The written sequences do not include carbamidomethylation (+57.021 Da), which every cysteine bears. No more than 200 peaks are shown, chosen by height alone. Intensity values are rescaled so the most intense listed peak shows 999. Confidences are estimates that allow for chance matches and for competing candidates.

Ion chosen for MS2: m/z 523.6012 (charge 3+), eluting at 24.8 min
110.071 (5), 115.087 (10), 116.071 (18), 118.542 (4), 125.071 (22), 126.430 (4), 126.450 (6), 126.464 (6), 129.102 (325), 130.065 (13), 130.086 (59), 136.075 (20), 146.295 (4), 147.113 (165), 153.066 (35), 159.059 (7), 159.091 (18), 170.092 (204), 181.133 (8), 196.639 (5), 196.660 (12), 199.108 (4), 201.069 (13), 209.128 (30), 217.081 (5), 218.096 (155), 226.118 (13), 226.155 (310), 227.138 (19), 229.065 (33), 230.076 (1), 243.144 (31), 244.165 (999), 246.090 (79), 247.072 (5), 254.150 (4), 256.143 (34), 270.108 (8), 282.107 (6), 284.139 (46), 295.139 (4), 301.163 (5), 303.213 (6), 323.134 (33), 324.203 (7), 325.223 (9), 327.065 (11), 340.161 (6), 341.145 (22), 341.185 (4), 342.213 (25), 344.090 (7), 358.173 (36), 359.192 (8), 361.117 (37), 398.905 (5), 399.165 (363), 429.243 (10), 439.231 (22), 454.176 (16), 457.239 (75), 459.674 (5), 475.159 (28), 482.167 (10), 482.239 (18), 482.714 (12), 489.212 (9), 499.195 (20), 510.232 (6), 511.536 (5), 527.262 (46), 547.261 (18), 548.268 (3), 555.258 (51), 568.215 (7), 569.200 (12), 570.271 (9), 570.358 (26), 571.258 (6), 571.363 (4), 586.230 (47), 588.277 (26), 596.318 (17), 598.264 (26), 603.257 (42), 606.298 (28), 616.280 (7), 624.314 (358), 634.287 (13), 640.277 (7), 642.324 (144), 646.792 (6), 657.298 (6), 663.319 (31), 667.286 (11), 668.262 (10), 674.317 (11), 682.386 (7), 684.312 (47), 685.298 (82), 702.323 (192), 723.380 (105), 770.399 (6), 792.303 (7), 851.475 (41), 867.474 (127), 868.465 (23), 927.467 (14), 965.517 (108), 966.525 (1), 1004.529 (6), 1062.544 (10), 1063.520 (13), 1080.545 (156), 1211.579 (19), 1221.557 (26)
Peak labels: 147.11 y1, 244.17 y2, 359.19 y3, 642.32 y5, 867.47 y7, 246.09 b2, 361.12 b3, 475.16 b4, 603.26 b5, 702.32 b6, 927.47 b8, 663.32 b11^2, 129.10 y1-H2O, 130.09 y1-NH3, 226.16 y2-H2O, 227.14 y2-NH3, 341.19 y3-H2O, 527.26 y4-H2O, 624.31 y5-H2O, 229.07 b2-NH3, 344.09 b3-NH3, 586.23 b5-NH3, 684.31 b6-H2O, 685.30 b6-NH3, 218.10 a2, 230.08 internal DN, 243.14 internal NK, 247.07 internal MD, 256.14 internal PW-CO, 284.14 internal PW, 325.22 internal KVP, 342.21 internal NKV, 358.17 internal DNK, 399.17 internal PWD, 457.24 internal DNKV, 489.21 internal MDNK, 159.09 W immonium
Top candidate: NMDNKVPKPWDPK
Chance of being right: 0.99
PTMs: none | Formula: C70H109N19O20S | Theoretical neutral mass: 1567.7817 Da | Mass error: +0.0 ppm | Backbone bonds with an ion: 9 of 12 | Protein match: Uncharacterized protein (SMACR_07760, A0A8S8ZPT6) | Location: 288-300 | Taxon: Sordaria macrospora | Precursor neutral mass: 1567.782 Da | Order taken from the database: N1-M2, P7-K8, P9-W10

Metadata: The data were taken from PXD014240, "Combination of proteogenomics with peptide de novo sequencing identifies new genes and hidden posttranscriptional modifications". The analysed material came from Sordaria macrospora. Experimental condition: strain: R19027 (wild type); genotype: wild type; genome: PRJNA391581; material: mycelium; time: 7 days; medium: BMM liquid medium; method: trypsin digestion, pH 8. The peptides come from proteins digested with trypsin.